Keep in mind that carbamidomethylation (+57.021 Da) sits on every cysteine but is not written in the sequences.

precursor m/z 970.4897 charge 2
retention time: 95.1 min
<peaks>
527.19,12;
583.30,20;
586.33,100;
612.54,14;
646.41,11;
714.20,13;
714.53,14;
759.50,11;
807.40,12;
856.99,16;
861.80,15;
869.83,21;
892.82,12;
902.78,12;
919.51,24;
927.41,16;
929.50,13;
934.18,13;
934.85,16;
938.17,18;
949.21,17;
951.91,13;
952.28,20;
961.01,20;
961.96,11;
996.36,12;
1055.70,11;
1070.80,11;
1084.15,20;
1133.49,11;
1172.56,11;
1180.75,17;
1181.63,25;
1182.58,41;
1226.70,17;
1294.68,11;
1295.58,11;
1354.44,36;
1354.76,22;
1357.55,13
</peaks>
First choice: SAQDALSALQQLQPENAR [probable, 90%]
Precursor mass error: -5.7 ppm
Share of listed intensity explained: 21%
Protein: P-type Ca(2+) transporter (AB1Y20_019760, A0AB34JSQ9)
Protein positions: 160-177
Stretches of unproven order: S1-L12, Q13-R18
Interpreted peaks:
<peaks>
527.19,12 ?;
583.30,20 ?;
586.33,100 y5 or b6;
612.54,14 ?;
646.41,11 ?;
714.20,13 ?;
714.53,14 y6;
759.50,11 ?;
807.40,12 ?;
856.99,16 ?;
861.80,15 ?;
869.83,21 ?;
892.82,12 ?;
902.78,12 ?;
919.51,24 ?;
927.41,16 ?;
929.50,13 ?;
934.18,13 ?;
934.85,16 ?;
938.17,18 ?;
949.21,17 ?;
951.91,13 ?;
952.28,20 ?;
961.01,20 ?;
961.96,11 ?;
996.36,12 ?;
1055.70,11 ?;
1070.80,11 ?;
1084.15,20 ?;
1133.49,11 ?;
1172.56,11 ?;
1180.75,17 ?;
1181.63,25 ?;
1182.58,41 ?;
1226.70,17 b12;
1294.68,11 ?;
1295.58,11 ?;
1354.44,36 ?;
1354.76,22 y12 or b13;
1357.55,13 ?
</peaks>

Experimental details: The sample analysed here came from Prymnesium parvum. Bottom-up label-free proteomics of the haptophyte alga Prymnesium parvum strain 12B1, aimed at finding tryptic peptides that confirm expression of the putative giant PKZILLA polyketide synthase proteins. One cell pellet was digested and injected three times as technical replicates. Recorded for this sample: strain: 12B1; material: lyophilized cell pellet; extract: tryptic peptides (urea/SDS lysate). Peptides were generated by digestion with trypsin. How were the spectra acquired? On Orbitrap Fusion, using CID. The fragment scans are low resolution (about ±0.5 m/z).